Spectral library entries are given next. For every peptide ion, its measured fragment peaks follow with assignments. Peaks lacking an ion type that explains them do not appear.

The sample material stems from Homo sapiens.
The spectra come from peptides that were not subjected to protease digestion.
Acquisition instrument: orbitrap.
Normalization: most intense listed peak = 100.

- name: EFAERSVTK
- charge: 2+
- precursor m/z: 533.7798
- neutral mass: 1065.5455
120.08  35 <F immonium>
129.10  100 <y1-H2O>
130.09  32 <y1-NH3>
147.11  37 <y1>
230.15  16 <y2-H2O>
248.16  26 <y2>
249.12  61 <a2>
259.11  8 <b2-H2O>
277.12  8 <b2>
469.26  18 <y8²⁺>
590.36  9 <y5>
615.29  11 <b5-H2O>
633.30  8 <b5>
692.34  9 <a6>
702.32  25 <b6-H2O>
719.40  13 <y6>
720.33  16 <b6>
772.43  10 <y7-H2O>
790.44  89 <y7>
801.39  20 <b7-H2O>
819.40  18 <b7>
902.43  22 <b8-H2O>
937.51  15 <y8>
Certainty: firm

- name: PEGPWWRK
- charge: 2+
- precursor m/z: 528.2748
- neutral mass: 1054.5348
129.10  20 <y1-H2O>
199.11  50 <a2>
227.10  21 <b2>
284.12  11 <b3>
286.19  13 <y2-NH3>
386.72  11 <y5²⁺>
675.37  20 <y4>
772.42  22 <y5>
829.45  100 <y6>
958.49  76 <y7>
Certainty: firm

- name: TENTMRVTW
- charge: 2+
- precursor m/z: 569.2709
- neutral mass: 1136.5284
201.12  11 <int(VT)>
203.10  71 <a2>
205.10  21 <y1>
216.10  5 <int(NT)>
231.10  25 <b2>
306.14  8 <y2>
317.14  5 <a3>
327.13  4 <b3-H2O>
503.24  6 <int(NTMR)>
561.31  10 <y4>
692.35  24 <y5>
733.33  11 <b6>
793.40  28 <y6>
804.40  8 <a7>
832.40  4 <b7>
889.43  8 <y7-H2O>
890.42  18 <y7-NH3>
907.45  100 <y7>
1018.48  4 <y8-H2O>
1036.49  7 <y8>
Certainty: firm

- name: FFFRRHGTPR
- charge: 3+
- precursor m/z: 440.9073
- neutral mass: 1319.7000
110.07  6 <H immonium>
112.09  4 <R-NH3 immonium>
120.08  100 <F immonium>
159.08  2 <int(GT)>
175.12  7 <y1>
255.15  5 <y2-NH3>
267.15  15 <a2>
272.17  5 <y2>
295.14  2 <b2>
412.23  3 <y4-H2O>
430.24  9 <y4>
567.30  15 <y5>
723.40  4 <y6>
726.42  3 <a5>
754.41  3 <b5>
862.47  7 <y7-NH3>
948.50  3 <b7>
1009.54  49 <y8-NH3>
1156.61  67 <y9-NH3>
1173.64  4 <y9>
1320.71  73 <p>
Certainty: firm